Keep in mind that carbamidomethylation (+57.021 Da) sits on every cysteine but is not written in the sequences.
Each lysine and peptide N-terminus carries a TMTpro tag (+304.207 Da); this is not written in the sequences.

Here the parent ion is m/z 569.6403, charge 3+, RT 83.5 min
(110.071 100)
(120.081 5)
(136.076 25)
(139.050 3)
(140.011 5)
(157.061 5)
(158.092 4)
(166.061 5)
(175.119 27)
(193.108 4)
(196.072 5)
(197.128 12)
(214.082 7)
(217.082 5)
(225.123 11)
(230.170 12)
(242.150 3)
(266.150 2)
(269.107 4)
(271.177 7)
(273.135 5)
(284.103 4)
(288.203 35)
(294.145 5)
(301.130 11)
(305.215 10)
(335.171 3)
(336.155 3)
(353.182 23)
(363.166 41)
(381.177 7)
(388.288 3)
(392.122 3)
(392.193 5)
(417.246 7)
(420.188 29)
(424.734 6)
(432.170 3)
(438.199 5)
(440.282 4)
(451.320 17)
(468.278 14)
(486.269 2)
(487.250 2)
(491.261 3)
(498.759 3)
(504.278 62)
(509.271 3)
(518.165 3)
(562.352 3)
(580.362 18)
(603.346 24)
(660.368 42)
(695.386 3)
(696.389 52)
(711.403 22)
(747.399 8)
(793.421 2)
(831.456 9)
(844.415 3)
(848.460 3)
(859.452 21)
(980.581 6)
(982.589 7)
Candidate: YLDYHMEK (0.99)
Modified residues: only the fixed ones
Formula: C66[13C]14H121N13[15N]4O21S
Backbone bonds with an ion: 6 of 7
Protein: Arsenite methyltransferase (AS3MT, Q9HBK9)
Protein's organism: Homo sapiens
Residues whose order the peaks leave open: L2-D3
What each peak is:
- y1, 451.320
- y2, 580.362
- y3, 711.403
- y4, 848.460
- y4²⁺, 424.734
- b1, 468.278
- b3, 696.389
- b4, 859.452
- b5²⁺, 498.759
- y2-H2O, 562.352
- a1, 440.282
- a4, 831.456
- YHM internal, 432.170
- imm H, 110.071
- imm Y, 136.076
- tag ion, 305.215

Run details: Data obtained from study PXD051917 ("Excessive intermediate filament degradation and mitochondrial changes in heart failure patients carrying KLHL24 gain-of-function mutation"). This one is from Homo sapiens. Digestion of the proteins employed trypsin. The instrument was Orbitrap Exploris 480, and the fragmentation method was HCD.